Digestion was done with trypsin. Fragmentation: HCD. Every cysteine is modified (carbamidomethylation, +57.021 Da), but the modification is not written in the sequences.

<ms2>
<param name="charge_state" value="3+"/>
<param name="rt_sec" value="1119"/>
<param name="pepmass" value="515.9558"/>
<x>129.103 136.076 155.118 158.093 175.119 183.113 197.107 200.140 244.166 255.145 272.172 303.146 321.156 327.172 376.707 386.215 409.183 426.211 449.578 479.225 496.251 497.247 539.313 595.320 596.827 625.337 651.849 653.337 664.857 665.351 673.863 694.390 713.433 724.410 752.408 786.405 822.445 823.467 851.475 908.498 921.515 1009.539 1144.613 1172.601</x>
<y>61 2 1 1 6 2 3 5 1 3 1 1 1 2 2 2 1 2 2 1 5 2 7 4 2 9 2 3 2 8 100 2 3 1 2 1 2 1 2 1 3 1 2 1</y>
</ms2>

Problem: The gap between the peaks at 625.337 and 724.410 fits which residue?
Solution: That is a gap of 99.073, so it matches valine (V) (residue mass 99.068).

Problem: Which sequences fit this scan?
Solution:
1) AKPGDRVQVVGTYR [99%]

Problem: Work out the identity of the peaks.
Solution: 175.119 y1 +R; 496.251 y4 +GTY; 595.320 y5 +V; 694.390 y6 +V; 822.445 y7 +Q; 921.515 y8 +V; 539.313 y9^2 +R; 596.827 y10^2 +D; 673.863 y12^2 +PG; 449.578 y12^3; 200.140 b2 +AK; 625.337 b6; 724.410 b7 +V; 158.093 y1-NH3; 321.156 y2-NH3; 479.225 y4-NH3; 664.857 y12-H2O^2; 665.351 y12-NH3^2; 183.113 b2-NH3; 426.211 internal-PGDR; 653.337 internal-PGDRVQ; 136.076 imm Y